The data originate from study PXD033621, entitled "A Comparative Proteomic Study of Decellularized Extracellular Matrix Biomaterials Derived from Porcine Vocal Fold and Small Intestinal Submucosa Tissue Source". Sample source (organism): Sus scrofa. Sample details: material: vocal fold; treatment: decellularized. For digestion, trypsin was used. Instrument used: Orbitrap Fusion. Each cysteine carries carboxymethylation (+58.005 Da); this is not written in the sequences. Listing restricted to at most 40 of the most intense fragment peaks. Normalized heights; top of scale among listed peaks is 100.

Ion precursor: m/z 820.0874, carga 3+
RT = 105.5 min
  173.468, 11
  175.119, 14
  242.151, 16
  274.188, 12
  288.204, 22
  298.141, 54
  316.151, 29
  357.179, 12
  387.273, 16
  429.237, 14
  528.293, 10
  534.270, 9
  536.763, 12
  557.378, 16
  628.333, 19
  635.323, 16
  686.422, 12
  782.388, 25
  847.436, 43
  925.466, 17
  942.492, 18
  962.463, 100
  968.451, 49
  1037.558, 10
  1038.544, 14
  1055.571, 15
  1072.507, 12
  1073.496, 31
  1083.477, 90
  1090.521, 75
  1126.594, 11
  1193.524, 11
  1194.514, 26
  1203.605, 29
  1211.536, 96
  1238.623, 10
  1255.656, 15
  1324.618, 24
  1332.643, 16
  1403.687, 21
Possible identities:
1. QNLSKEELIAELQDCEGLIVR, very strong
PTMs: only the fixed ones; Elemental formula: C104H176N28O38S; Calculated monoisotopic mass: 2457.2421 Da; Mass error: -0.7 ppm; Matched intensity: 54%; Bond coverage: 12 of 20; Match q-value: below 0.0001; Observed mass: 2457.240 Da
Peaks accounted for:
- y1, 175.119
- int LQ, 242.151
- y2, 274.188
- int LQD, 357.179
- y3, 387.273
- b9++, 528.293
- y9-H2O++, 536.763
- y5, 557.378
- b11++, 628.333
- y6, 686.422
- y7, 847.436
- b8-NH3, 925.466
- b8, 942.492
- y8, 962.463
- b9-H2O, 1037.558
- b9-NH3, 1038.544
- b9, 1055.571
- y9-H2O, 1072.507
- y9-NH3, 1073.496
- y9, 1090.521
- y10, 1203.605
- b11-NH3, 1238.623
- b11, 1255.656
- y11, 1332.643
- y12, 1403.687
Probable second peptide in the scan: DSLLQDGEFTMDLR/2 at m/z 820.38, with y2 288.204, b3 316.151, b4 429.237, y4 534.270, y5 635.323, y6 782.388, y8 968.451, y9 1083.477, y10 1211.536, y11 1324.618